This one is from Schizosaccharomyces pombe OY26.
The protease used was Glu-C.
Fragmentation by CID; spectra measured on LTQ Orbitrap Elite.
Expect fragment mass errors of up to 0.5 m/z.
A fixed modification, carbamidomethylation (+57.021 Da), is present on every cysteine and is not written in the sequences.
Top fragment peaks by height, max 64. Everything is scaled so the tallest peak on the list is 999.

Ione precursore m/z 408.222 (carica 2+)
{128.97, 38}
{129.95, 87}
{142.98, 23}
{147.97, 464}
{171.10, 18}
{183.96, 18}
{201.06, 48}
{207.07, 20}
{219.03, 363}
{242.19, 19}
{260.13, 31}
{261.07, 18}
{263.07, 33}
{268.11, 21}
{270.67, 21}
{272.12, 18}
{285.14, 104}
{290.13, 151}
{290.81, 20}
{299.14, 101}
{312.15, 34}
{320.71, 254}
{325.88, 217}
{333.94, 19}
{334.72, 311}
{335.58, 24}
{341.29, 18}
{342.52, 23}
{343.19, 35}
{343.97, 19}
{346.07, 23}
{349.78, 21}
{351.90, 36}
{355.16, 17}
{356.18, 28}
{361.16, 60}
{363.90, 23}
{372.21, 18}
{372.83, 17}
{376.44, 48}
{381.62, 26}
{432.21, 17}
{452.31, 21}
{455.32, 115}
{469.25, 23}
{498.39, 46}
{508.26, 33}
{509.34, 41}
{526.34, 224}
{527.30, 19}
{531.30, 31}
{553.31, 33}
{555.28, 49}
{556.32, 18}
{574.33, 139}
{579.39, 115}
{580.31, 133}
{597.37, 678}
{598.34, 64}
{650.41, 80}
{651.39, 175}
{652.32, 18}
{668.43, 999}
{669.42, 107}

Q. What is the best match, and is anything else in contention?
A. QRVAAAAE, confident, 99%

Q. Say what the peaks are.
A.
- y1, 147.97
- y2, 219.03
- y3, 290.13
- y4, 361.16
- y6, 531.30
- b2, 285.14
- b4, 455.32
- b5, 526.34
- b6, 597.37
- b6++, 299.14
- b7, 668.43
- b7++, 334.72
- y1-H2O, 129.95
- y2-H2O, 201.06
- y4-H2O, 343.19
- b2-NH3, 268.11
- b5-H2O, 508.26
- b5-NH3, 509.34
- b6-H2O, 579.39
- b6-NH3, 580.31
- b7-H2O, 650.41
- b7-NH3, 651.39
- a3, 356.18
- b5 isotope, 527.30
- b6 isotope, 598.34
- b7-NH3 isotope, 652.32
- b7 isotope, 669.42

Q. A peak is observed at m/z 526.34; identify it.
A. The peak at m/z 526.34 is assigned to b5, which represents the first 5 residues (QRVAA), charge 1+.

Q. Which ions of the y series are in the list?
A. y1, y2, y3, y4 and y6.